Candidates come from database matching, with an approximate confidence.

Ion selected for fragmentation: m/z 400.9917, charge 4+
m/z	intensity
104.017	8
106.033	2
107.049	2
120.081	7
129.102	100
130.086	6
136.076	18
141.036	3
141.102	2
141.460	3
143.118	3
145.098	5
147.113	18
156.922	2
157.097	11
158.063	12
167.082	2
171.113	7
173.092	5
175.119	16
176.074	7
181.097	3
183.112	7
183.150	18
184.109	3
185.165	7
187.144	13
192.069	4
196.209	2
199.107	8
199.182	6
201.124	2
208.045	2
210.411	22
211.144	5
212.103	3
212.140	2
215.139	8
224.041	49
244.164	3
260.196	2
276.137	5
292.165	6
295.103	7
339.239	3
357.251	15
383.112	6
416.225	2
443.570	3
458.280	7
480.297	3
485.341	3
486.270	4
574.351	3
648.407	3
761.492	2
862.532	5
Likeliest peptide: GVM(+15.99)KPIPTLYKPLK (confidence 0.99)
Modifications: oxidation on M3 | Molecular formula: C76H129N17O18S | Measured neutral mass: 1599.938 Da
Peaks accounted for: 129.102 is a2; 130.086 is y1-NH3; 136.076 is immonium Y; 147.113 is y1; 157.097 is b2; 260.196 is y2; 276.137 is a3; 339.239 is y3-H2O; 357.251 is y3; 480.297 is y8++; 485.341 is y4; 648.407 is y5; 761.492 is y6; 862.532 is y7

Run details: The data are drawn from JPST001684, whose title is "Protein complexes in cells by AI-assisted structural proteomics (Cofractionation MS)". Derived from Bacillus subtilis subsp. subtilis str. 168. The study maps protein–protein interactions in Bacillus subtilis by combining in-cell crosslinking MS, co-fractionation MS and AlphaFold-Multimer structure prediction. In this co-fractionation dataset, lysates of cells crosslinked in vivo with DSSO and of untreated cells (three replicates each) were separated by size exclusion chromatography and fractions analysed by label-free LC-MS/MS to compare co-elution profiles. Experimental condition: strain: 168. Enzyme: trypsin. Instrument = Q Exactive.